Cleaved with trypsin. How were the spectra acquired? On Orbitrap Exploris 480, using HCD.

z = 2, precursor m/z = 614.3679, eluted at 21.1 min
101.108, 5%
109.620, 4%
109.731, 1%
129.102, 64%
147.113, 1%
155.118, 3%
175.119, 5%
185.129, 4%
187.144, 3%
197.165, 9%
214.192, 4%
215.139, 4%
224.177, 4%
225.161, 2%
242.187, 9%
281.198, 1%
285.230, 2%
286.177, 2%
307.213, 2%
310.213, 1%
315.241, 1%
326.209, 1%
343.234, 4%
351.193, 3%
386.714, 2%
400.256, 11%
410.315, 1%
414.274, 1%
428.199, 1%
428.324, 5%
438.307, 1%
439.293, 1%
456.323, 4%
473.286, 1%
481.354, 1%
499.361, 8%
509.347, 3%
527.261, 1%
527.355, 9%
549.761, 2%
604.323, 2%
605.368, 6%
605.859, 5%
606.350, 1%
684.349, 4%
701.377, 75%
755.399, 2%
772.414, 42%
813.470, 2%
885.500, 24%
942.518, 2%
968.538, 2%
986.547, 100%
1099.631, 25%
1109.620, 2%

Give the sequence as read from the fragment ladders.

A precursor at m/z 614.3679 with charge 2+ means a neutral mass of 1226.721 Da.

From a start of water plus a proton (19.018), the y ions read from the C-terminal end:
y1 175.119: +156.101 = R
y? 473.286: +298.167 = residues not identified by this step
y? 604.323: +131.037 = M
y? 701.377: +97.054 = P
y? 772.414: +71.037 = A
y? 885.500: +113.086 = L/I
y? 986.547: +101.047 = T
y? 1099.631: +113.084 = L/I
From the final y ion to the full peptide (MH+): 128.10 = K

Here is the b series, read from the N-terminus and starting from a proton (1.007):
b2 242.187: +241.180 = a mass that would fit K + L/I
b3 343.234: +101.047 = T
b4 456.323: +113.089 = L/I
b5 527.355: +71.032 = A

From these steps alone: KLTLAPM[298.167 Da]R. Mass does not tell L from I, so L stands for either.

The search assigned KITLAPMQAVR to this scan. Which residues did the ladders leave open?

QAV weighs 298.164, for the gap of 298.167.
Peptide mass: 1226.717 Da (calculated).

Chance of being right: 0.99
Fragment matches: {"y(1) +R": 175.119, "y(4) +QAV": 473.286, "y(5) +M": 604.323, "y(6) +P": 701.377, "y(6)^2": 351.193, "y(7) +A": 772.414, "y(7)^2": 386.714, "y(8) +L": 885.500, "y(9) +T": 986.547, "y(10) +I": 1099.631, "b(2) +KI": 242.187, "b(3) +T": 343.234, "b(4) +L": 456.323, "b(5) +A": 527.355, "y(6)-NH3": 684.349, "y(9)-H2O": 968.538, "b(2)-H2O": 224.177, "b(2)-NH3": 225.161, "b(3)-NH3": 326.209, "b(4)-H2O": 438.307, "b(4)-NH3": 439.293, "b(5)-H2O": 509.347, "a(1)": 101.108, "a(2)": 214.192, "a(3)": 315.241, "a(4)": 428.324, "a(5)": 499.361, "p-H2O^2": 605.368, "p-NH3^2": 605.859, "int. LA": 185.129, "int. IT-CO": 187.144, "int. IT": 215.139, "int. TLA": 286.177, "int. APMQ": 428.199}